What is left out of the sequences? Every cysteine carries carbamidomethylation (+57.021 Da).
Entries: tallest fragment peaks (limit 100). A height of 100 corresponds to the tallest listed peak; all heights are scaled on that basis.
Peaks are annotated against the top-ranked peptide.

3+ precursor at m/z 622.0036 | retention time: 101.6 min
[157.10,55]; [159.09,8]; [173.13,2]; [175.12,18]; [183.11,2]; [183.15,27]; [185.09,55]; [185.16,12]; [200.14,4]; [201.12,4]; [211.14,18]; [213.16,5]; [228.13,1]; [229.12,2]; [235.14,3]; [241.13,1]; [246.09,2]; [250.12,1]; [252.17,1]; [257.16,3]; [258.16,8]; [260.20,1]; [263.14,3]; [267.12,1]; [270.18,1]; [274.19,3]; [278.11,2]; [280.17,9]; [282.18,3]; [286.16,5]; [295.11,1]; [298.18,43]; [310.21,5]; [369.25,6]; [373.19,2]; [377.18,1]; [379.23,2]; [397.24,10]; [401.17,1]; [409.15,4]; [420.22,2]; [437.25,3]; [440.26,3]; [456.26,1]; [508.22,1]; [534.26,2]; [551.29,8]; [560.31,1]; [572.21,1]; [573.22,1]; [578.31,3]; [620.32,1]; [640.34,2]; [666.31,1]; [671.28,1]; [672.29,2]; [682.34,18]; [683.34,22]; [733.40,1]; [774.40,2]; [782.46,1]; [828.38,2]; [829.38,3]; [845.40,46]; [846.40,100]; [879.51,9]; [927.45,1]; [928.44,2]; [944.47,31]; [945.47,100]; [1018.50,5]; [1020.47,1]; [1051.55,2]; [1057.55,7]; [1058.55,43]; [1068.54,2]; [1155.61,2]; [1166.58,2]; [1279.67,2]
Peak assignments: y2 +LK at 260.20, y7 at 782.46, y8 +P at 879.51, y8++ at 440.26, y10 +GD at 1051.55, y11 +D at 1166.58, y12 +L at 1279.67, y12++ at 640.34, b2 +LS at 201.12, y14-NH3++ at 774.40, b2-H2O at 183.11, b3-H2O at 282.18, a2 at 173.13, imm. W at 159.09
Sequences that fit:
#1 LSVWVLDGDPGHTNLLK: high
Molecular formula: C85H134N22O25 | Theoretical neutral mass: 1862.9890 Da | Precursor error: -0.0 ppm | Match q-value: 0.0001 | Protein's organism: Bombyx mori | Order taken from the database: L1-S2, V3-V5, G8-D9, G11-L15, L16-K17

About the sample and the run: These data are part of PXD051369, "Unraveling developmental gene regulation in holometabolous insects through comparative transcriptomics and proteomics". Sample origin: Bombyx mori. The sample: material: whole animal; time: egg, freshly laid (white); stage: egg. The digesting enzyme was trypsin. Mass spectrometer Orbitrap Exploris 480, fragmentation HCD.